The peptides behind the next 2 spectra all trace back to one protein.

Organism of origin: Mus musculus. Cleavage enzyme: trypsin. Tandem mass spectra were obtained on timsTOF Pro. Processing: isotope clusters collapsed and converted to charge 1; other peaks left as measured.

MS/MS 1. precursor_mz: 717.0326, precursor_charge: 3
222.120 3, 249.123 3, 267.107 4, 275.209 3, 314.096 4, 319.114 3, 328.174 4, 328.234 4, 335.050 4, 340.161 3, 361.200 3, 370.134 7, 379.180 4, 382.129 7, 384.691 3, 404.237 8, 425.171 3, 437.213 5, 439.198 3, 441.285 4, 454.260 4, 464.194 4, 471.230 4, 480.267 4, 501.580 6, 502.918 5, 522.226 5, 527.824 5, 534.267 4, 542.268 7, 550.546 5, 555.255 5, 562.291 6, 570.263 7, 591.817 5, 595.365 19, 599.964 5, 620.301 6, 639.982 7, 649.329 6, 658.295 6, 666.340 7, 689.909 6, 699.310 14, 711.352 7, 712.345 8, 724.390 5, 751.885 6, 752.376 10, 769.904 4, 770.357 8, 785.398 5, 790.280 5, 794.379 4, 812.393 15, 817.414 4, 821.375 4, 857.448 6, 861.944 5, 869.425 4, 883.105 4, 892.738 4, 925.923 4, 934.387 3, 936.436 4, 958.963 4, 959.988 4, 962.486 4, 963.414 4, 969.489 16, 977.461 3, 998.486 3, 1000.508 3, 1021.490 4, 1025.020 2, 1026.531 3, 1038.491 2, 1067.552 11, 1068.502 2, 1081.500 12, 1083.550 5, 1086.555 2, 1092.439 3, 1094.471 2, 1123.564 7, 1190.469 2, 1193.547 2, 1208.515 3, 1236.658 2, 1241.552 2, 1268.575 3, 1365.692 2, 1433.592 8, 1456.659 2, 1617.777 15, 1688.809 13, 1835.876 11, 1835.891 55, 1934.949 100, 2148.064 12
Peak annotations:
- 595.37: y(5)+
- 969.49: y(8)+
- 1123.56: y(10)+
- 562.29: y(10)++
- 1236.66: y(11)+
- 1365.69: y(12)+
- 751.89: y(13)++
- 1617.78: y(14)+
- 1688.81: y(15)+
- 1835.89: y(16)+
- 1934.95: y(17)+
- 1026.53: b(9)+
- 1083.55: b(10)+
- 542.27: b(10)++
- 712.35: b(13)++
- 441.29: y(4)-NH3+
- 958.96: y(17)-H2O++
- 711.35: precursor-NH3+++
- 267.11: int. HE
- 437.21: int. HELG
Top candidate: TIVFADHELGPNEMHLVAR (very strong)

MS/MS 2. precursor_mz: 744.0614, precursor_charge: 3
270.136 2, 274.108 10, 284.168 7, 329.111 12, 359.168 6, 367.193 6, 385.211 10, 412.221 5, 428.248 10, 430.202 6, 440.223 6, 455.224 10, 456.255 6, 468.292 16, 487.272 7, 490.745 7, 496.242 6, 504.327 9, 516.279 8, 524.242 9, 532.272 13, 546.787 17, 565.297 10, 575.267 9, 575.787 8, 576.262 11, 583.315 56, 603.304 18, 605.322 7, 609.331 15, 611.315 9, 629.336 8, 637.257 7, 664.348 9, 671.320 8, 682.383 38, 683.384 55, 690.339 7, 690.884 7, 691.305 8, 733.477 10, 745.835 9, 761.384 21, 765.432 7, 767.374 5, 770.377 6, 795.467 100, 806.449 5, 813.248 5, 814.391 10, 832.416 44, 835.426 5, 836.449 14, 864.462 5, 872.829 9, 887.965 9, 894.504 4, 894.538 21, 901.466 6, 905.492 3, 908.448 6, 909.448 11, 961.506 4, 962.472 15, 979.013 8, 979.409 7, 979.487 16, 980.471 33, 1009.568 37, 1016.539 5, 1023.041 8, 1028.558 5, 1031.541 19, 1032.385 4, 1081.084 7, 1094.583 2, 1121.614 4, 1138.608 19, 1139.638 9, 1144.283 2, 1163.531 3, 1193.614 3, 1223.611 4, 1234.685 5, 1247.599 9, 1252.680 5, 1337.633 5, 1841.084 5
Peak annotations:
- 284.17: y(2)+
- 468.29: y(4)+
- 583.32: y(5)+
- 682.38: y(6)+
- 795.47: y(7)+
- 894.54: y(8)+
- 1009.57: y(9)+
- 1138.61: y(10)+
- 887.97: y(16)++
- 1031.54: y(19)++
- 603.30: b(6)+
- 690.34: b(7)+
- 761.38: b(8)+
- 832.42: b(9)+
- 979.49: b(10)+
- 565.30: y(5)-H2O+
- 1234.69: y(11)-NH3+
- 690.88: y(12)-H2O++
- 979.01: y(18)-H2O++
- 1023.04: y(19)-NH3++
- 814.39: b(9)-H2O+
- 532.27: int. PSSLF
Top candidate: APSSLFSAAFLEDVIVDLAHK (very strong)

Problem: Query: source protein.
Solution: Fibrous sheath-interacting protein 2 (Fsip2, A2ARZ3).